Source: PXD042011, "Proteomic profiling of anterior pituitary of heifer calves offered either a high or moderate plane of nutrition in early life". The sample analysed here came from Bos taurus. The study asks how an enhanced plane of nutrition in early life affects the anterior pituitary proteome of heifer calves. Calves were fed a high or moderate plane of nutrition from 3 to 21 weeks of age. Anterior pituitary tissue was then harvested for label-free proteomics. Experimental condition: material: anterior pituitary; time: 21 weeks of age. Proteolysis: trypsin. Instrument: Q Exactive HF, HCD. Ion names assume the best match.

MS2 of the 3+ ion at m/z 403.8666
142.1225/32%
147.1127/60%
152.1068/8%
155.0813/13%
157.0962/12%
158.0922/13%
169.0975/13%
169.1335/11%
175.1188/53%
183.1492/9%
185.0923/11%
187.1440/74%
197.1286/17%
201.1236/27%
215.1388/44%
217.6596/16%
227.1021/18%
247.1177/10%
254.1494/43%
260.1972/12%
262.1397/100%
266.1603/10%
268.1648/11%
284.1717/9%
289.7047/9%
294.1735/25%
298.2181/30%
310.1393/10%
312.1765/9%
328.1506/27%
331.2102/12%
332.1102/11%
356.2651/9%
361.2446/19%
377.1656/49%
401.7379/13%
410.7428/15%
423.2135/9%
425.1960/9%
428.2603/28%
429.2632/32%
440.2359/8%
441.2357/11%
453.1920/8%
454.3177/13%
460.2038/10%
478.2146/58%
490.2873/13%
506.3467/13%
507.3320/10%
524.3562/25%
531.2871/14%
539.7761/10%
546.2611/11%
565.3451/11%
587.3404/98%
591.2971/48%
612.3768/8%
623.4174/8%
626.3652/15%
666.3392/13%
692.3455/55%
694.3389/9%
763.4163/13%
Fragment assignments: 147.1127 -> y1, 284.1717 -> y2, 626.3652 -> y5, 763.4163 -> y6, 539.7761 -> y9²⁺, 266.1603 -> y2-H2O
Putative peptide: MPSMHIQTHK
Probability correct: 90%
Modified residues: none
Molecular formula: C51H84N16O14S2
Calculated mass: 1208.5794 Da
Mass error: -1.2 ppm
Bond coverage: 5 of 9
Species: Bos taurus
Measured neutral mass: 1208.578 Da
Likely co-fragmented peptide: KKVPAVPETLK, 3+, precursor 403.92. Ions: 260.1972 -> y2, 356.2651 -> b3, 361.2446 -> y3, 490.2873 -> y4, 524.3562 -> b5, 587.3404 -> y5